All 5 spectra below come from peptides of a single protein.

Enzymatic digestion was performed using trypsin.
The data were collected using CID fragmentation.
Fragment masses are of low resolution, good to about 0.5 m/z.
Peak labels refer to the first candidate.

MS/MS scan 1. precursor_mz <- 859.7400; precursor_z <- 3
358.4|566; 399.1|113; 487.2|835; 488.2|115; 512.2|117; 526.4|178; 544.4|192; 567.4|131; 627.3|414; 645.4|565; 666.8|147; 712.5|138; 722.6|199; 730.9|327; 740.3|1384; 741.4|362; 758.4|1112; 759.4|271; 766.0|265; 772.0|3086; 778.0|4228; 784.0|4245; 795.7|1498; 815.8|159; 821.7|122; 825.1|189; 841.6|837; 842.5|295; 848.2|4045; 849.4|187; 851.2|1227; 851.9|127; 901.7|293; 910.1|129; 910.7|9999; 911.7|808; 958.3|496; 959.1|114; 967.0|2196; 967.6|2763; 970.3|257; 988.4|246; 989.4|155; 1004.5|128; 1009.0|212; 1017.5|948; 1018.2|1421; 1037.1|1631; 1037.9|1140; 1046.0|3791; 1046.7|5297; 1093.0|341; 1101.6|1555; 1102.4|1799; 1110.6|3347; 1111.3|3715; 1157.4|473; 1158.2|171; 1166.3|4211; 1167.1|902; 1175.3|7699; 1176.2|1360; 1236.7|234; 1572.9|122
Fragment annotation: 358.4 b3, 487.2 b4, 488.2 b4+i, 627.3 b6-H2O, 730.9 y12²⁺, 740.3 b7-H2O, 741.4 b7-H2O+i, 758.4 b7, 759.4 b7+i, 784.0 y20³⁺, 795.7 y13²⁺, 841.6 b8-H2O, 842.5 b8-H2O+i, 851.2 y14-H2O²⁺, 901.7 y15-H2O²⁺, 910.7 y15²⁺, 967.0 y16²⁺, 988.4 b9, 989.4 b9+i, 1017.5 y17²⁺ or b18-H2O²⁺, 1037.1 y18-H2O²⁺, 1046.0 y18²⁺, 1101.6 y19-H2O²⁺, 1110.6 y19²⁺, 1175.3 y20²⁺
What it could be:
#1 DIEEGTLTEEQAQELIDHFTMK, probability 99%

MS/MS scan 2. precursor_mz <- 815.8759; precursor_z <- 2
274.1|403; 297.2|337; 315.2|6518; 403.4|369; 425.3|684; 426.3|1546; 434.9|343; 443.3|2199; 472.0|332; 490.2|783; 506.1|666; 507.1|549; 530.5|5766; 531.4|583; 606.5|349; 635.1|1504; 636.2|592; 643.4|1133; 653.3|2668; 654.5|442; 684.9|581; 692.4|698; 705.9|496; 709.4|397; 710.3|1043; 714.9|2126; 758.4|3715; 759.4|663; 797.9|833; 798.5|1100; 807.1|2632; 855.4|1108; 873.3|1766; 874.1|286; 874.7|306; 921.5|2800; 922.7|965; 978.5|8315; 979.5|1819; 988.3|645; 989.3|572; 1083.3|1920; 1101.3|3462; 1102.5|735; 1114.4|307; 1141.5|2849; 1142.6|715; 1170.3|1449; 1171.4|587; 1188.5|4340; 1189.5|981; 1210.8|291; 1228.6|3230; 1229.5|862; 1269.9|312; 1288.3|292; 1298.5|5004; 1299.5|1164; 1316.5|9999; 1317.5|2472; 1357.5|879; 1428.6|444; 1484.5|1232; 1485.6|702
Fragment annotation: 274.1 b3, 297.2 y3-H2O, 315.2 y3, 403.4 b4, 425.3 y4-H2O, 426.3 y4-NH3, 443.3 y4, 490.2 b5, 530.5 y5, 531.4 y5+i, 643.4 y6, 653.3 b6, 692.4 b7-H2O, 705.9 y13-H2O²⁺, 710.3 b7, 714.9 y13²⁺, 758.4 y7, 759.4 y7+i, 807.1 parent-H2O²⁺, 855.4 b8-H2O, 873.3 b8, 921.5 y8, 922.7 y8+i, 978.5 y9, 979.5 y9+i, 988.3 b9, 1101.3 b10, 1102.5 b10+i, 1141.5 y10, 1142.6 y10+i, 1188.5 b11, 1189.5 b11+i, 1228.6 y11, 1229.5 y11+i, 1298.5 b12-H2O, 1299.5 b12-H2O+i, 1316.5 b12, 1317.5 b12+i, 1357.5 y12, 1428.6 y13, 1484.5 b14, 1485.6 b14+i
What it could be:
#1 AMAESYGYDISQPAK, probability 99%

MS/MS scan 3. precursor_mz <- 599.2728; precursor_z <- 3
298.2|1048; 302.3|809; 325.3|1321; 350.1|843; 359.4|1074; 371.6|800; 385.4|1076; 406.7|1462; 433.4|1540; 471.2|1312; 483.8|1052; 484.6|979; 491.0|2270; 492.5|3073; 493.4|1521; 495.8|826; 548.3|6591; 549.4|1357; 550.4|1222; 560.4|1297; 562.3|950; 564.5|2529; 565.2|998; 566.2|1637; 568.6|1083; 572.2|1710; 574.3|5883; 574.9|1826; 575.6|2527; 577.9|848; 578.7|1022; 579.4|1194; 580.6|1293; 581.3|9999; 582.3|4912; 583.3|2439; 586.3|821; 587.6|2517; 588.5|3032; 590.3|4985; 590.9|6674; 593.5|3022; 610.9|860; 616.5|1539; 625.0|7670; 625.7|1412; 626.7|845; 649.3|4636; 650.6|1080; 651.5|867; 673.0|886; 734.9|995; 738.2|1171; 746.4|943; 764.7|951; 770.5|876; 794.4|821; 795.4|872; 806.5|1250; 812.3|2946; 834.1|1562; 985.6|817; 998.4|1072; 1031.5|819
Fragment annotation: 548.3 y4, 549.4 y4+i, 574.3 b10²⁺, 593.5 parent-H2O³⁺, 625.0 b11²⁺, 649.3 y5, 738.2 b13²⁺, 795.4 y6-NH3, 812.3 y6, 998.4 y8
What it could be:
#1 THNQAVFDAYTPEM(+15.99)R, probability 99%

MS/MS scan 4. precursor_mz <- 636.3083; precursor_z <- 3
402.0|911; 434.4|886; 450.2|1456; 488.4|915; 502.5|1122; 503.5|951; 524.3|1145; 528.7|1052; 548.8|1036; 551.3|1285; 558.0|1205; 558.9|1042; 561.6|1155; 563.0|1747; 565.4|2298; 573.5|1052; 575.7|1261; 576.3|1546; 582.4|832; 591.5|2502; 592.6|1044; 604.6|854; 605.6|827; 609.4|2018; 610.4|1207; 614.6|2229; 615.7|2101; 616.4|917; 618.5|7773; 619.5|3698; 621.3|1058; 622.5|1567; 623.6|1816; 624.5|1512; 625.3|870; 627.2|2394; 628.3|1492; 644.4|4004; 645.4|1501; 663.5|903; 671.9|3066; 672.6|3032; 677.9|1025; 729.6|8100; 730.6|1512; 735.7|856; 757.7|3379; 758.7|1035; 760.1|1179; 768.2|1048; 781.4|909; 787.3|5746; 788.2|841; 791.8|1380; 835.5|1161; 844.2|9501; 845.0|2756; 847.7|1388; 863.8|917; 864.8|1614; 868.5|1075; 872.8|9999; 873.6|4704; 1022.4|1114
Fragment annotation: 450.2 b4, 488.4 y4, 565.4 b5, 614.6 y11²⁺, 644.4 y6, 645.4 y6+i, 671.9 y12²⁺, 729.6 y13²⁺, 757.7 y7, 758.7 y7+i, 768.2 b14²⁺, 787.3 y14²⁺, 844.2 y15²⁺, 872.8 y16²⁺
What it could be:
#1 YGNDDDRADQIGVDLLK, probability 99%

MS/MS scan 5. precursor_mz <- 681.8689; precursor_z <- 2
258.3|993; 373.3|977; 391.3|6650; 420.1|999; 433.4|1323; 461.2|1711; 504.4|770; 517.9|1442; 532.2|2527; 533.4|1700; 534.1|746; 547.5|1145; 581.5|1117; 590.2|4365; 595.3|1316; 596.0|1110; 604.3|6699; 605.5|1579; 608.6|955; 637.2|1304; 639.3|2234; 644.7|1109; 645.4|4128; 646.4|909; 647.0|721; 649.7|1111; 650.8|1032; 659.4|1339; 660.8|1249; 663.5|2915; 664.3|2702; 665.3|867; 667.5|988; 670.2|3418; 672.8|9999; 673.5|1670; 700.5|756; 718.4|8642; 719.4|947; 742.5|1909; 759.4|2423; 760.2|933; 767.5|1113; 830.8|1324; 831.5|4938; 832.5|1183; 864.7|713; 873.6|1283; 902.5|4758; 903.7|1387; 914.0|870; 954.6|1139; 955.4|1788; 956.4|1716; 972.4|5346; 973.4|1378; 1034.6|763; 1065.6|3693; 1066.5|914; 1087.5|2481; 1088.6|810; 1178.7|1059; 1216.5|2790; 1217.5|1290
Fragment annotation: 391.3 y3, 433.4 a4, 461.2 b4, 504.4 a5, 532.2 b5, 547.5 y5, 590.2 y11²⁺, 604.3 y6, 645.4 b6, 646.4 b6+i, 672.8 parent-H2O²⁺, 700.5 y7-H2O, 718.4 y7, 719.4 y7+i, 742.5 b7-NH3, 759.4 b7, 831.5 y8, 832.5 y8+i, 873.6 b9, 902.5 y9, 954.6 b10-H2O, 955.4 b10-NH3, 972.4 b10, 973.4 b10+i, 1065.6 y10, 1066.5 y10+i, 1087.5 b11, 1088.6 b11+i, 1178.7 y11, 1216.5 b12, 1217.5 b12+i
What it could be:
#1 ALLYAINGGVDEK, probability 99%

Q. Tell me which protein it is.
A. Formate acetyltransferase (SAMN02745229_02783, A0A1M5ZWD1, Butyrivibrio fibrisolvens).

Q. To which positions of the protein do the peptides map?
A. THNQAVFDAYTPEMR (150-164), AMAESYGYDISQPAK (238-252), DIEEGTLTEEQAQELIDHFTMK (293-314), ALLYAINGGVDEK (443-455), YGNDDDRADQIGVDLLK (574-590).

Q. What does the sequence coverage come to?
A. 82 of 764 residues covered (11%).